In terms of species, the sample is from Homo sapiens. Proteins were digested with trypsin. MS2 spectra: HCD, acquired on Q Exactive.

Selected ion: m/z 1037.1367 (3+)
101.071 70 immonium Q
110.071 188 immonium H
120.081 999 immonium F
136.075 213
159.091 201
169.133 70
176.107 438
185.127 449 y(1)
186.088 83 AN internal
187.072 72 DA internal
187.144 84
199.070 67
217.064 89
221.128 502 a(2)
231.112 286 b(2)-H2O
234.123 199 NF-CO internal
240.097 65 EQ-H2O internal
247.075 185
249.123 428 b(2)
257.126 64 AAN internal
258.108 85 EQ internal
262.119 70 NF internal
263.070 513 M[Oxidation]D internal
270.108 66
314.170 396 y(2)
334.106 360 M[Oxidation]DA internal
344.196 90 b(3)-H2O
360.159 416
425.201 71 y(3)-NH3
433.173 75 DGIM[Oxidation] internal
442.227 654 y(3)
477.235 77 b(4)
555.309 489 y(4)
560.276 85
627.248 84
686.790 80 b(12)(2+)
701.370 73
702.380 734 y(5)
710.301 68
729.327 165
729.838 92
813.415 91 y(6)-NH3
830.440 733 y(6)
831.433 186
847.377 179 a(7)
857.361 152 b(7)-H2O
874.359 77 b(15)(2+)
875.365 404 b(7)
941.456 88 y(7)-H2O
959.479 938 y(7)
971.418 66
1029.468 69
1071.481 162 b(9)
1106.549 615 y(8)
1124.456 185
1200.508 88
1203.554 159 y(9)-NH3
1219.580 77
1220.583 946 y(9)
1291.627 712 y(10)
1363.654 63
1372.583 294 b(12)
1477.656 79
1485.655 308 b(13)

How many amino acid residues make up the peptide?
26 amino acid residues.

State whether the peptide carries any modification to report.
Yes, modified as follows: carbamidomethylation on C5, oxidation on M14 and a heavy SILAC label on R26.

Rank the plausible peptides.
FTLDC[Carbamidomethyl]THPVEDGIM[Oxidation]DAANFEQFLQER[Label:13C(6)15N(4)], 0.99

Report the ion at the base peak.
The identity of the m/z 120.081 peak is immonium F: the immonium ion of phenylalanine.

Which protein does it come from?
Large ribosomal subunit protein eL22 (RPL22, P35268), residues 21 to 46.

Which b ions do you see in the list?
b2, b4, b7, b9, b12, b13 and b15.